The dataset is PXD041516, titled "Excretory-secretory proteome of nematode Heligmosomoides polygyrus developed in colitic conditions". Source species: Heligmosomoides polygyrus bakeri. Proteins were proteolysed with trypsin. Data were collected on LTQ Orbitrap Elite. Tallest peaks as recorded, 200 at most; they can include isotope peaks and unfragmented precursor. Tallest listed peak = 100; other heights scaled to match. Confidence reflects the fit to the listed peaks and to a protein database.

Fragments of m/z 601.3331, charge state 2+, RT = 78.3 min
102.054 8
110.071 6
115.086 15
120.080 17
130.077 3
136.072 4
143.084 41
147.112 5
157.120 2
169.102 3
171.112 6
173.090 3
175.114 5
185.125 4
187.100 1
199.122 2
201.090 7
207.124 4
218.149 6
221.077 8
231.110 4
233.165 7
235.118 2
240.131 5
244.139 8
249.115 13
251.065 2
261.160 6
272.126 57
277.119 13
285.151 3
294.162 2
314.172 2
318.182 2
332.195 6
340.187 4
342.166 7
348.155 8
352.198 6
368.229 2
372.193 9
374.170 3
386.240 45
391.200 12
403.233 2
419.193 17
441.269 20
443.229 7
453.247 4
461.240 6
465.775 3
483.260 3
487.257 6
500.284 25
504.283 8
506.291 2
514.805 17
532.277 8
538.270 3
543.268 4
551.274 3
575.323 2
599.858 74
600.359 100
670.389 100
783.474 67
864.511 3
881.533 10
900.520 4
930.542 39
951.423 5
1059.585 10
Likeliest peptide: AAEFLAVNPAAK
Est. probability: 0.99
Mods: none | Calculated monoisotopic mass: 1200.6503 Da | Backbone bonds with an ion: 8 of 11 | Protein match: GST N-terminal domain-containing protein (HPBE_LOCUS3884, A0A183FCJ3) | Residues: 46-57 | Protein's organism: Heligmosomoides polygyrus | Observed mass: 1200.652 Da
Fragment assignments: y7 at 670.389 | y8 at 783.474 | b3 at 272.126 | y4 at 386.240 | b2 at 143.084 | y9 at 930.542 | y5 at 500.284 | immonium F at 120.080 | b4 at 419.193 | a2 at 115.086 | int. EF at 277.119 | a4 at 391.200 | y10 at 1059.585 | immonium E at 102.054 | a5 at 504.283 | int. AEF at 348.155 | b5 at 532.277 | int. FL-CO at 233.165 | int. AV at 171.112 | y2 at 218.149 | int. FLA at 332.195 | int. AEFL at 461.240 | int. FL at 261.160 | y1 at 147.112 | y5-NH3 at 483.260 | y9 2+ at 465.775 | y4-H2O at 368.229